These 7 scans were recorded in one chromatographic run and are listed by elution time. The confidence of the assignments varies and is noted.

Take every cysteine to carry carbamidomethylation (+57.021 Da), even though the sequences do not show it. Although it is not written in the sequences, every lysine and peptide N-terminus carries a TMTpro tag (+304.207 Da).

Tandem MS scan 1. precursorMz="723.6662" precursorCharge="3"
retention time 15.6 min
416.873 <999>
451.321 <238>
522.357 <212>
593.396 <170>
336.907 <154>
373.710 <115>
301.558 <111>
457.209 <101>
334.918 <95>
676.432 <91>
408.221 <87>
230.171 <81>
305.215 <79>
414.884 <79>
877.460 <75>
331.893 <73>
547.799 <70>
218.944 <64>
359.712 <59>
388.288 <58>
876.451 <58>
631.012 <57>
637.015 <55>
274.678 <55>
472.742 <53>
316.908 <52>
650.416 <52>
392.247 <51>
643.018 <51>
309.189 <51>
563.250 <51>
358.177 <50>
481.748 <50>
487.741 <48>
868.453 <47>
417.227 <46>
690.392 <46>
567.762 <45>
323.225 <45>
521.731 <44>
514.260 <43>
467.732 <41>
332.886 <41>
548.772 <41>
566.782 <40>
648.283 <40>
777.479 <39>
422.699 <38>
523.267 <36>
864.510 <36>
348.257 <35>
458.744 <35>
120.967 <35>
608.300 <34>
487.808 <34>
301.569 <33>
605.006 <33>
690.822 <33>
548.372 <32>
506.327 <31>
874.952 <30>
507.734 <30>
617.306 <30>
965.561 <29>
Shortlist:
1. SRS[+79.9663]ES[+79.9663]ETSTM[+15.9949]AAK - less likely
2. SRS[+79.9663]ESETS[+79.9663]TM[+15.9949]AAK - less likely
3. SRS[+79.9663]ESET[+79.9663]STM[+15.9949]AAK - less likely
4. SRS[+79.9663]ESETST[+79.9663]M[+15.9949]AAK - less likely
From protein: Protein ARK2N (Ark2n, Q8BH50)
Fragment matches under the best match:
416.873 <999> unknown
451.321 <238> y1
522.357 <212> y2
593.396 <170> y3
336.907 <154> unknown
373.710 <115> b4-H3PO4 2+
301.558 <111> unknown
457.209 <101> b5-H3PO4 2+
334.918 <95> unknown
676.432 <91> y4-CH4SO
408.221 <87> unknown
230.171 <81> unknown
305.215 <79> intact tag
414.884 <79> unknown
877.460 <75> unknown
331.893 <73> unknown
547.799 <70> unknown
218.944 <64> unknown
359.712 <59> unknown
388.288 <58> unknown
876.451 <58> unknown
631.012 <57> unknown
637.015 <55> unknown
274.678 <55> b2 2+
472.742 <53> unknown
316.908 <52> unknown
650.416 <52> unknown
392.247 <51> b1
643.018 <51> unknown
309.189 <51> b3-H3PO4 2+
563.250 <51> unknown
358.177 <50> b3 2+
481.748 <50> unknown
487.741 <48> unknown
868.453 <47> unknown
417.227 <46> unknown
690.392 <46> unknown
567.762 <45> unknown
323.225 <45> unknown
521.731 <44> b6-H3PO4 2+
514.260 <43> unknown
467.732 <41> unknown
332.886 <41> unknown
548.772 <41> unknown
566.782 <40> unknown
648.283 <40> unknown
777.479 <39> y5-CH4SO
422.699 <38> b4 2+
523.267 <36> unknown
864.510 <36> y6-CH4SO
348.257 <35> unknown
458.744 <35> unknown
120.967 <35> unknown
608.300 <34> unknown
487.808 <34> unknown
301.569 <33> unknown
605.006 <33> unknown
690.822 <33> unknown
548.372 <32> unknown
506.327 <31> unknown
874.952 <30> unknown
507.734 <30> unknown
617.306 <30> unknown
965.561 <29> y7-CH4SO

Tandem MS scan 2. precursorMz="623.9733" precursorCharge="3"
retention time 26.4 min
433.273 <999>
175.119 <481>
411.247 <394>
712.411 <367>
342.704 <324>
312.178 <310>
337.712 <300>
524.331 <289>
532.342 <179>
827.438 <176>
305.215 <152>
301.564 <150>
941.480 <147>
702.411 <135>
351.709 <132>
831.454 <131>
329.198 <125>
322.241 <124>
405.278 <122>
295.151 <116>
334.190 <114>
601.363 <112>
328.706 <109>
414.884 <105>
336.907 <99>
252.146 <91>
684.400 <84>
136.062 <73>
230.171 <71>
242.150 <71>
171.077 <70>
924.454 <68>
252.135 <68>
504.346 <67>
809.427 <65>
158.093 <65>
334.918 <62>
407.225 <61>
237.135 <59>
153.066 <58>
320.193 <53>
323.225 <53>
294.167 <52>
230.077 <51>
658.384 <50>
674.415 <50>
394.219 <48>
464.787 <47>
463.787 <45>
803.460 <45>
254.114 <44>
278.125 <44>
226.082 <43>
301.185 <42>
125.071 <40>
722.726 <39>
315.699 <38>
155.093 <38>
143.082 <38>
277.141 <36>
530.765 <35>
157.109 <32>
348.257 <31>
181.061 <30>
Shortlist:
1. QVS[+79.9663]TENDSTLVHR - highly likely
2. QVST[+79.9663]ENDSTLVHR - less likely
Mods: phosphorylation on S3; From protein: E3 ubiquitin-protein ligase MYCBP2 (Mycbp2, Q7TPH6)
Fragment matches under the best match:
433.273 <999> b1
175.119 <481> y1
411.247 <394> y3
712.411 <367> y6
342.704 <324> unknown
312.178 <310> y2
337.712 <300> unknown
524.331 <289> y4
532.342 <179> b2
827.438 <176> y7
305.215 <152> intact tag
301.564 <150> unknown
941.480 <147> y8
702.411 <135> b4-H3PO4
351.709 <132> unknown
831.454 <131> b5-H3PO4
329.198 <125> unknown
322.241 <124> unknown
405.278 <122> a1
295.151 <116> y2-NH3
334.190 <114> unknown
601.363 <112> b3-H3PO4
328.706 <109> unknown
414.884 <105> unknown
336.907 <99> unknown
252.146 <91> unknown
684.400 <84> unknown
136.062 <73> unknown
230.171 <71> unknown
242.150 <71> unknown
171.077 <70> unknown
924.454 <68> y8-NH3
252.135 <68> unknown
504.346 <67> a2
809.427 <65> y7-H2O
158.093 <65> y1-NH3
334.918 <62> unknown
407.225 <61> unknown
237.135 <59> int(VH)
153.066 <58> unknown
320.193 <53> unknown
323.225 <53> unknown
294.167 <52> y2-H2O
230.077 <51> int(ND)
658.384 <50> unknown
674.415 <50> unknown
394.219 <48> y3-NH3
464.787 <47> unknown
463.787 <45> unknown
803.460 <45> unknown
254.114 <44> unknown
278.125 <44> unknown
226.082 <43> unknown
301.185 <42> unknown
125.071 <40> unknown
722.726 <39> unknown
315.699 <38> unknown
155.093 <38> unknown
143.082 <38> unknown
277.141 <36> unknown
530.765 <35> unknown
157.109 <32> y1-H2O
348.257 <31> unknown
181.061 <30> unknown

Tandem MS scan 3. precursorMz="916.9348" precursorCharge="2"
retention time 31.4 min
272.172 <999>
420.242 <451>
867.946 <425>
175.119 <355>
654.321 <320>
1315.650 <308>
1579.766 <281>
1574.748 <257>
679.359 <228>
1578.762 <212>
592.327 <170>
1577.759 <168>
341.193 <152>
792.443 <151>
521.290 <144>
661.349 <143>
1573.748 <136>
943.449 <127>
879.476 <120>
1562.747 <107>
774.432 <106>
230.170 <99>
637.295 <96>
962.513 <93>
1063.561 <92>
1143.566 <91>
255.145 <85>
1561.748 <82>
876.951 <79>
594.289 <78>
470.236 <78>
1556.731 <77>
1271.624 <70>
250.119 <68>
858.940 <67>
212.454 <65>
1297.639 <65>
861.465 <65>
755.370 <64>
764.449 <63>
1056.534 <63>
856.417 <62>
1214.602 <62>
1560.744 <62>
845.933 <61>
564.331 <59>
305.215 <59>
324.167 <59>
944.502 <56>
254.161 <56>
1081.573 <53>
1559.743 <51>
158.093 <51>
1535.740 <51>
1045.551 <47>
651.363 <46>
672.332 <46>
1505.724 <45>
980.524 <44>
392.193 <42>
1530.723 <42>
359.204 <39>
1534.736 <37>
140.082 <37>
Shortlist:
1. DTASLSTTPSES[+79.9663]PR - almost certain
Mods: phosphorylation on S12; From protein: Gephyrin (Gphn, Q8BUV3)
Fragment matches:
272.172 <999> y2
420.242 <451> b1
867.946 <425> p-H3PO4 2+
175.119 <355> y1
654.321 <320> y6-H3PO4
1315.650 <308> y13-H3PO4
1579.766 <281> unknown
1574.748 <257> unknown
679.359 <228> b4
1578.762 <212> unknown
592.327 <170> b3
1577.759 <168> unknown
341.193 <152> y3-H3PO4
792.443 <151> b5
521.290 <144> b2
661.349 <143> b4-H2O
1573.748 <136> unknown
943.449 <127> y9-H3PO4
879.476 <120> b6
1562.747 <107> unknown
774.432 <106> b5-H2O
230.170 <99> unknown
637.295 <96> unknown
962.513 <93> b7-H2O
1063.561 <92> b8-H2O
1143.566 <91> y11-H3PO4
255.145 <85> y2-NH3
1561.748 <82> unknown
876.951 <79> unknown
594.289 <78> unknown
470.236 <78> y4-H3PO4
1556.731 <77> unknown
1271.624 <70> unknown
250.119 <68> unknown
858.940 <67> unknown
212.454 <65> unknown
1297.639 <65> unknown
861.465 <65> b6-H2O
755.370 <64> y7-H3PO4
764.449 <63> a5
1056.534 <63> y10-H3PO4
856.417 <62> y8-H3PO4
1214.602 <62> y12-H3PO4
1560.744 <62> unknown
845.933 <61> unknown
564.331 <59> a3
305.215 <59> intact tag
324.167 <59> unknown
944.502 <56> unknown
254.161 <56> y2-H2O
1081.573 <53> b8
1559.743 <51> unknown
158.093 <51> y1-NH3
1535.740 <51> unknown
1045.551 <47> unknown
651.363 <46> a4
672.332 <46> unknown
1505.724 <45> unknown
980.524 <44> b7
392.193 <42> unknown
1530.723 <42> unknown
359.204 <39> unknown
1534.736 <37> unknown
140.082 <37> unknown

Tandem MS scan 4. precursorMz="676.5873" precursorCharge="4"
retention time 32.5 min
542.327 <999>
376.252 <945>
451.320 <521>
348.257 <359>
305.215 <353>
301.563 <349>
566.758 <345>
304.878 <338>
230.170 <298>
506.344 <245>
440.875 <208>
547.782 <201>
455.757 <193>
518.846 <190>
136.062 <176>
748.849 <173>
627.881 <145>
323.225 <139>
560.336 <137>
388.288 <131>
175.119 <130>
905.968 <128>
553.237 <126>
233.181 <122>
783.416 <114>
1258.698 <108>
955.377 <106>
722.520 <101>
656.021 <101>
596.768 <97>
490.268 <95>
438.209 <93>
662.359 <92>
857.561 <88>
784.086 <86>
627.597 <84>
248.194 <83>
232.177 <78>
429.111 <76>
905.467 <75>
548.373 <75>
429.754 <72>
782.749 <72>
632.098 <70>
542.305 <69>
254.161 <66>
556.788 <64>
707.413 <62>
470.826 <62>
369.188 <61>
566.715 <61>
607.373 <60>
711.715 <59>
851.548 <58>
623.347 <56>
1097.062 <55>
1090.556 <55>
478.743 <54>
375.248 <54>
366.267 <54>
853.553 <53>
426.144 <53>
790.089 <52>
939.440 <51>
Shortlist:
1. APS[+79.9663]PRDS[+79.9663]DAESDAGKK - highly likely
Mods: phosphorylation on S3 and phosphorylation on S7; From protein: Microtubule cross-linking factor 1 (Mtcl1, Q3UHU5)
Fragment matches:
542.327 <999> b3-H3PO4
376.252 <945> b1
451.320 <521> y1
348.257 <359> a1
305.215 <353> intact tag
301.563 <349> unknown
566.758 <345> unknown
304.878 <338> unknown
230.170 <298> unknown
506.344 <245> y4 2+
440.875 <208> unknown
547.782 <201> unknown
455.757 <193> b6-H3PO4 2+
518.846 <190> unknown
136.062 <176> unknown
748.849 <173> unknown
627.881 <145> unknown
323.225 <139> unknown
560.336 <137> unknown
388.288 <131> unknown
175.119 <130> unknown
905.968 <128> unknown
553.237 <126> unknown
233.181 <122> unknown
783.416 <114> unknown
1258.698 <108> unknown
955.377 <106> unknown
722.520 <101> unknown
656.021 <101> unknown
596.768 <97> b8-H3PO4 2+
490.268 <95> unknown
438.209 <93> unknown
662.359 <92> unknown
857.561 <88> unknown
784.086 <86> unknown
627.597 <84> unknown
248.194 <83> unknown
232.177 <78> unknown
429.111 <76> unknown
905.467 <75> unknown
548.373 <75> unknown
429.754 <72> unknown
782.749 <72> unknown
632.098 <70> unknown
542.305 <69> unknown
254.161 <66> unknown
556.788 <64> unknown
707.413 <62> y8 2+
470.826 <62> y3 2+
369.188 <61> int(PRD)
566.715 <61> unknown
607.373 <60> y6 2+
711.715 <59> unknown
851.548 <58> unknown
623.347 <56> unknown
1097.062 <55> unknown
1090.556 <55> unknown
478.743 <54> unknown
375.248 <54> unknown
366.267 <54> unknown
853.553 <53> unknown
426.144 <53> unknown
790.089 <52> unknown
939.440 <51> unknown

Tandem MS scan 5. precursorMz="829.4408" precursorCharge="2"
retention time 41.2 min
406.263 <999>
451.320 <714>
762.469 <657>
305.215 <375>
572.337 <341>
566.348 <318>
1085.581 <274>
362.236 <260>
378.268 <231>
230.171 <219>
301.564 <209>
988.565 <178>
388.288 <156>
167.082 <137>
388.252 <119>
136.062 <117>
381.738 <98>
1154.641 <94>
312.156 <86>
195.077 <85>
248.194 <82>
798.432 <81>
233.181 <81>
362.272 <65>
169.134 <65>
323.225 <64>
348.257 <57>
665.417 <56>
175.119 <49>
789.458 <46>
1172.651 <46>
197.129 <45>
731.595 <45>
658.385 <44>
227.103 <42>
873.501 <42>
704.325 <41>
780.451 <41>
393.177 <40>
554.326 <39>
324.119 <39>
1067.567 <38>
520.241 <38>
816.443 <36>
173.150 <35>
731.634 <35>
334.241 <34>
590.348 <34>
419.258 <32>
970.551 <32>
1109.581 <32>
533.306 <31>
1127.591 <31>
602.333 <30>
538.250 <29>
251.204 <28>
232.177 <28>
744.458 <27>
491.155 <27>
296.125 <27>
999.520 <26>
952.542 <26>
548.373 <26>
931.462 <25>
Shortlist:
1. TPS[+79.9663]PEPVDK - almost certain
Mods: phosphorylation on S3; From protein: Nischarin (Nisch, Q80TM9)
Fragment matches:
406.263 <999> b1
451.320 <714> y1
762.469 <657> y4
305.215 <375> intact tag
572.337 <341> b3-H3PO4
566.348 <318> y2
1085.581 <274> unknown
362.236 <260> unknown
378.268 <231> a1
230.171 <219> unknown
301.564 <209> unknown
988.565 <178> y6
388.288 <156> unknown
167.082 <137> unknown
388.252 <119> unknown
136.062 <117> unknown
381.738 <98> y4 2+
1154.641 <94> y8-H3PO4
312.156 <86> int(PVD)
195.077 <85> unknown
248.194 <82> unknown
798.432 <81> b5-H3PO4
233.181 <81> unknown
362.272 <65> unknown
169.134 <65> int(PV-CO)
323.225 <64> unknown
348.257 <57> unknown
665.417 <56> y3
175.119 <49> unknown
789.458 <46> unknown
1172.651 <46> unknown
197.129 <45> int(PV)
731.595 <45> unknown
658.385 <44> unknown
227.103 <42> int(PE)
873.501 <42> y5-H2O
704.325 <41> unknown
780.451 <41> p-H3PO4 2+
393.177 <40> unknown
554.326 <39> unknown
324.119 <39> unknown
1067.567 <38> unknown
520.241 <38> unknown
816.443 <36> unknown
173.150 <35> unknown
731.634 <35> unknown
334.241 <34> unknown
590.348 <34> unknown
419.258 <32> unknown
970.551 <32> y6-H2O
1109.581 <32> b8-H3PO4
533.306 <31> unknown
1127.591 <31> unknown
602.333 <30> unknown
538.250 <29> int(PEPVD)
251.204 <28> unknown
232.177 <28> unknown
744.458 <27> y4-H2O
491.155 <27> int(PS[+79.9663]PE)
296.125 <27> unknown
999.520 <26> unknown
952.542 <26> unknown
548.373 <26> unknown
931.462 <25> unknown

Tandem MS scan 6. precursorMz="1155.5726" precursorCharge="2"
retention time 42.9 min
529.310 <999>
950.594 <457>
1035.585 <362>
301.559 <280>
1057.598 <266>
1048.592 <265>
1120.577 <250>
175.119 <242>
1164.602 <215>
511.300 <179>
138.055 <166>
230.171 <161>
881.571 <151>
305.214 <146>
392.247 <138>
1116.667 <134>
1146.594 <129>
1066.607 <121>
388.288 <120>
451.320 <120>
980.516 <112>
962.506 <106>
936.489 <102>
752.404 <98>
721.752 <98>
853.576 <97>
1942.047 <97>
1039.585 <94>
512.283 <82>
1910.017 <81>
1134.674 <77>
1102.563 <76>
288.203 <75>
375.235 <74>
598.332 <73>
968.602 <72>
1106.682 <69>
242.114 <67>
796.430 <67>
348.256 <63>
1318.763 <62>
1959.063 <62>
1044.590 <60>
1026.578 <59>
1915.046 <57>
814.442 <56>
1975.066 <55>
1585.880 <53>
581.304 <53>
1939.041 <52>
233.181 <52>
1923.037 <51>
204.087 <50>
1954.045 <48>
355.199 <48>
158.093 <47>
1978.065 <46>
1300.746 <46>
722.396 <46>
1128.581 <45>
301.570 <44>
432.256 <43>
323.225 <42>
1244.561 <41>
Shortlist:
1. SGKSPS[+79.9663]PSPTS[+79.9663]PGSLR - about even
2. SGKS[+79.9663]PSPSPTS[+79.9663]PGSLR - less likely
From protein: Serine/threonine-protein kinase DCLK1 (Dclk1, Q9JLM8)
Fragment matches under the best match:
529.310 <999> y5
950.594 <457> b4-H2O
1035.585 <362> unknown
301.559 <280> unknown
1057.598 <266> unknown
1048.592 <265> unknown
1120.577 <250> unknown
175.119 <242> y1
1164.602 <215> unknown
511.300 <179> y5-H2O
138.055 <166> unknown
230.171 <161> unknown
881.571 <151> b3
305.214 <146> intact tag
392.247 <138> b1
1116.667 <134> unknown
1146.594 <129> unknown
1066.607 <121> unknown
388.288 <120> unknown
451.320 <120> unknown
980.516 <112> y10-H3PO4
962.506 <106> unknown
936.489 <102> unknown
752.404 <98> unknown
721.752 <98> unknown
853.576 <97> a3
1942.047 <97> unknown
1039.585 <94> unknown
512.283 <82> y5-NH3
1910.017 <81> unknown
1134.674 <77> b6-H3PO4
1102.563 <76> unknown
288.203 <75> y2
375.235 <74> y3
598.332 <73> y6-H3PO4
968.602 <72> b4
1106.682 <69> unknown
242.114 <67> int(PGS)
796.430 <67> y8-H3PO4
348.256 <63> unknown
1318.763 <62> b8-H3PO4
1959.063 <62> unknown
1044.590 <60> unknown
1026.578 <59> unknown
1915.046 <57> unknown
814.442 <56> unknown
1975.066 <55> unknown
1585.880 <53> unknown
581.304 <53> unknown
1939.041 <52> unknown
233.181 <52> unknown
1923.037 <51> unknown
204.087 <50> unknown
1954.045 <48> unknown
355.199 <48> int(PGSL)
158.093 <47> y1-NH3
1978.065 <46> unknown
1300.746 <46> unknown
722.396 <46> unknown
1128.581 <45> unknown
301.570 <44> unknown
432.256 <43> y4
323.225 <42> unknown
1244.561 <41> y12-H3PO4

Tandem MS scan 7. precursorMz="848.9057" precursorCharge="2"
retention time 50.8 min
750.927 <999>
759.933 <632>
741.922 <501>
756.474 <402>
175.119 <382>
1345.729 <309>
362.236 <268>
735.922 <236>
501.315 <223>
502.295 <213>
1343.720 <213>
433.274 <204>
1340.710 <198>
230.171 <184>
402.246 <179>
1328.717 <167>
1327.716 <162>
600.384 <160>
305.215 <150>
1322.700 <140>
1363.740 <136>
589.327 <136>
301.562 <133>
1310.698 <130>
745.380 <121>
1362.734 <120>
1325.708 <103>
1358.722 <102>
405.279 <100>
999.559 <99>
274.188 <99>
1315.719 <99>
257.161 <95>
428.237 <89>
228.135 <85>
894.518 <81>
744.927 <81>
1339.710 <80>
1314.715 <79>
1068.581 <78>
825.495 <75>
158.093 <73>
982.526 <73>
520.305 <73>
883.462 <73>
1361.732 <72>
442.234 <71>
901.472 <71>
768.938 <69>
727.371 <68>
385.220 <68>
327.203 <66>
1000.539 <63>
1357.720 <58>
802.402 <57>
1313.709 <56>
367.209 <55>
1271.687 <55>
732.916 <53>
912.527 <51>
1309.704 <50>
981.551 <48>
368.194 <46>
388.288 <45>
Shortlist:
1. GAS[+79.9663]SSS[+79.9663]GVVVQVR - more likely than not
2. GASS[+79.9663]SS[+79.9663]GVVVQVR - less likely
3. GAS[+79.9663]SS[+79.9663]SGVVVQVR - less likely
From protein: Protein stum homolog (Stum, Q0VBF8)
Fragment matches under the best match:
750.927 <999> unknown
759.933 <632> unknown
741.922 <501> unknown
756.474 <402> y7
175.119 <382> y1
1345.729 <309> unknown
362.236 <268> b1
735.922 <236> unknown
501.315 <223> y4
502.295 <213> b3-H3PO4
1343.720 <213> unknown
433.274 <204> b2
1340.710 <198> unknown
230.171 <184> unknown
402.246 <179> y3
1328.717 <167> unknown
1327.716 <162> unknown
600.384 <160> y5
305.215 <150> intact tag
1322.700 <140> unknown
1363.740 <136> unknown
589.327 <136> b4-H3PO4
301.562 <133> unknown
1310.698 <130> unknown
745.380 <121> unknown
1362.734 <120> unknown
1325.708 <103> unknown
1358.722 <102> unknown
405.279 <100> a2
999.559 <99> y10-H3PO4
274.188 <99> y2
1315.719 <99> unknown
257.161 <95> y2-NH3
428.237 <89> unknown
228.135 <85> unknown
894.518 <81> unknown
744.927 <81> unknown
1339.710 <80> unknown
1314.715 <79> unknown
1068.581 <78> unknown
825.495 <75> y8-H3PO4
158.093 <73> y1-NH3
982.526 <73> unknown
520.305 <73> unknown
883.462 <73> unknown
1361.732 <72> unknown
442.234 <71> unknown
901.472 <71> unknown
768.938 <69> unknown
727.371 <68> unknown
385.220 <68> y3-NH3
327.203 <66> int(VVQ)
1000.539 <63> unknown
1357.720 <58> unknown
802.402 <57> unknown
1313.709 <56> unknown
367.209 <55> unknown
1271.687 <55> unknown
732.916 <53> unknown
912.527 <51> y9-H3PO4
1309.704 <50> unknown
981.551 <48> unknown
368.194 <46> unknown
388.288 <45> unknown

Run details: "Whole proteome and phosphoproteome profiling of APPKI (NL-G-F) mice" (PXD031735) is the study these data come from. This sample is of Mus musculus origin. Brain proteome and phosphoproteome of APP knock-in (NL-G-F) mice were profiled with TMT labelling and compared with wild type controls to understand molecular changes in amyloid pathology. The sample: material: brain. The peptides result from digestion with trypsin. MS2 spectra: HCD, acquired on Q Exactive HF.